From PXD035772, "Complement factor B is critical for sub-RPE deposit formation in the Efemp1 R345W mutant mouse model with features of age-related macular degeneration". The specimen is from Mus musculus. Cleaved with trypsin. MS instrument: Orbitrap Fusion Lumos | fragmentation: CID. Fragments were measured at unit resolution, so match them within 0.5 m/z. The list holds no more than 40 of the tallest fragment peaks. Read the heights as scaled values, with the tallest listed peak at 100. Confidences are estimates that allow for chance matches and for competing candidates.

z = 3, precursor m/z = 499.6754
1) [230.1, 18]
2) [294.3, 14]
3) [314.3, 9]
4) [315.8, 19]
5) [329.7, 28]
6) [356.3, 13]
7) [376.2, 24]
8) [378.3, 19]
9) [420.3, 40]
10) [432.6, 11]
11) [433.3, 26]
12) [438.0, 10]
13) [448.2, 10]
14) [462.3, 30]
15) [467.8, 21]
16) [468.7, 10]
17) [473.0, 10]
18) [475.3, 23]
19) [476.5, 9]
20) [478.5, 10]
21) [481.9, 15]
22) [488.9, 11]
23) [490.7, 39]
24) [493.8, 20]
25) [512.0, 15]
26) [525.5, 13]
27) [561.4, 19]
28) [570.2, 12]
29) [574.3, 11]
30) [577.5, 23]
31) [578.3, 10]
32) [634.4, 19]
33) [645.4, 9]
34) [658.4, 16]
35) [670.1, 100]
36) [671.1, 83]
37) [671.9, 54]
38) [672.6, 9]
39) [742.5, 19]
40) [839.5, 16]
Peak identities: 294.3 [b1^2], 329.7 [b2^2], 376.2 [y1], 378.3 [b3^2], 420.3 [y6^2], 462.3 [b5^2], 475.3 [y2], 476.5 [y2 M+1], 493.8 [prec-H2O^3], 512.0 [b6^2], 561.4 [b7^2], 574.3 [y3], 645.4 [y4], 658.4 [b2], 742.5 [y5], 839.5 [y6]
Suggested sequence: [+229.1629]-K[+229.1629]APPAVVK[+229.1629] (prob. 0.99)
Formula: C62[13C]12H128N13[15N]3O15
Theoretical neutral mass: 1496.0059 Da
Mass error: -1.0 ppm
Share of listed intensity explained: 36%
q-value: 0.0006